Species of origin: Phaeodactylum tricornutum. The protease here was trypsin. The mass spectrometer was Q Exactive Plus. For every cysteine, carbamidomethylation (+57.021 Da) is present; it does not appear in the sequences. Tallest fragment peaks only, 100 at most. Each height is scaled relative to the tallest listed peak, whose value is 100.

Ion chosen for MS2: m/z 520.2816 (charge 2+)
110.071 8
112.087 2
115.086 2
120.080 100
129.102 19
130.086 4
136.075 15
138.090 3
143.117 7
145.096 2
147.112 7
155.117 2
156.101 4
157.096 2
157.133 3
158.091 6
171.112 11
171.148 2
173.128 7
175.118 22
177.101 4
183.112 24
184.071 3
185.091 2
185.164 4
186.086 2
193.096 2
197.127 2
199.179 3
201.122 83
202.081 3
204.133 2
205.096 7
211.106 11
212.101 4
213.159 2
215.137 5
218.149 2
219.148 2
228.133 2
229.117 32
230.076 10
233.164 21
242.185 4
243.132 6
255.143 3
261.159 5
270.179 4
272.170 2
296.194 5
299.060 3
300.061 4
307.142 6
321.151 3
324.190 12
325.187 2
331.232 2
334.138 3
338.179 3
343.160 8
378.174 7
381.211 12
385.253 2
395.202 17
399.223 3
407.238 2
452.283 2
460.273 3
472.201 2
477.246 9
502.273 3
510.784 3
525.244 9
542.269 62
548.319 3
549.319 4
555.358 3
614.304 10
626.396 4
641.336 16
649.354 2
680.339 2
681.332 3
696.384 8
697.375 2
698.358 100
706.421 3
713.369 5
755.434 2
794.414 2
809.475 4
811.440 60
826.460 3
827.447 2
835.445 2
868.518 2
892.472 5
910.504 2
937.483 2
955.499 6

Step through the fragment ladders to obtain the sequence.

Charge 2+ and m/z 520.2816 put the neutral mass of the precursor at 1038.549 Da.

We read the y series from the C-terminus, starting from water plus a proton (19.018):
y1 175.118: +156.100 = R
y2 338.179: +163.061 = Y
y3 395.202: +57.023 = G
y4 542.269: +147.067 = F
y5 641.336: +99.067 = V
y6 698.358: +57.022 = G
y7 811.440: +113.082 = L/I
y8 910.504: +99.064 = V
Between the last y ion and the whole peptide (MH+): 129.05 = E

b ions, from the N-terminus, starting at a proton (1.007):
b2 229.117: +228.110 = possibly D + L/I, or E + V, or M + P
b4 399.223: +170.106 = possibly A + V, or G + L/I

The match is EVIGVFGYR (calculated mass 1038.550 Da). These steps cannot tell L from I.

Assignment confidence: very strong, 99%
Fragment assignments:
120.080 F immonium
698.358 y(6)
201.122 a(2)
542.269 y(4)
811.440 y(7)
229.117 b(2)
175.118 y(1)
129.102 int(GV-CO)
395.202 y(3)
641.336 y(5)
136.075 Y immonium
324.190 b(3)-H2O
381.211 b(4)-H2O
211.106 b(2)-H2O
171.112 int(IG)
525.244 y(4)-NH3
205.096 int(FG)
143.117 int(IG-CO)
378.174 y(3)-NH3
158.091 y(1)-NH3
185.164 int(VI-CO)
177.101 int(FG-CO)
270.179 int(VIG)
681.332 y(6)-NH3
321.151 y(2)-NH3
338.179 y(2)
399.223 b(4)
794.414 y(7)-NH3
157.096 int(GV)
112.087 R-NH3 immonium
213.159 int(VI)
910.504 y(8)